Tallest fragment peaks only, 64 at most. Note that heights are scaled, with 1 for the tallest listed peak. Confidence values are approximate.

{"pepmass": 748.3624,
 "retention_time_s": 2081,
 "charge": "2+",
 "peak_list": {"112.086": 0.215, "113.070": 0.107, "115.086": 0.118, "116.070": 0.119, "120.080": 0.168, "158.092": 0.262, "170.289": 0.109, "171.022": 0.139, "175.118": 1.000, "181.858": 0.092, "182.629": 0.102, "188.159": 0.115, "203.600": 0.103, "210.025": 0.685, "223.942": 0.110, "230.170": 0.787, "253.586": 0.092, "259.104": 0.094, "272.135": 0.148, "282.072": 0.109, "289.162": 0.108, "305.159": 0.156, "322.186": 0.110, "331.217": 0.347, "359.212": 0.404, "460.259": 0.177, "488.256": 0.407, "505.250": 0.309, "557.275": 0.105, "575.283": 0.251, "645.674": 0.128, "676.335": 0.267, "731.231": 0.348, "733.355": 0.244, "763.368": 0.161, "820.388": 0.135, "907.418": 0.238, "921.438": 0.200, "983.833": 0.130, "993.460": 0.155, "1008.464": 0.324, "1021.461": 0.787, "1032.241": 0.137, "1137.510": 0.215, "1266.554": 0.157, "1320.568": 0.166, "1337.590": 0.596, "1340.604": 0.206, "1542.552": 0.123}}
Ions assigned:
imm R-NH3	112.086
y1-NH3	158.092
y1	175.118
whole tag	230.170
internal-SGN	259.104
y2-NH3	272.135
y2	289.162
a1	331.217
b1	359.212
a2	460.259
b2	488.256
b3-H2O	557.275
b3	575.283
b4	676.335
y7	733.355
b5	763.368
y8	820.388
b7	907.418
y9	921.438
a8	993.460
y10	1008.464
b8	1021.461
y11	1137.510
Best hit: (+229.16)-EESTSSGNVSNR (0.99)
Modifications: a TMT 6/10/11-plex tag on the N-terminus
Formula: C55[13C]4H99N18[15N]O26
Monoisotopic mass: 1494.7113 Da
Mass error: -0.7 ppm
Matched intensity: 60%
Bond coverage: 9 of 11
From protein: Transcription elongation factor A protein 1 (TCEA1, P23193)
Position in protein: 105-116

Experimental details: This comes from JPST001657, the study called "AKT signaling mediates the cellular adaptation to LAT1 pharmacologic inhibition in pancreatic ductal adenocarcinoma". Sample: Homo sapiens. Experimental condition: strain: MIA PaCa-2; material: cells. The enzyme used for digestion was trypsin. The experiment used Q Exactive as its mass spectrometer.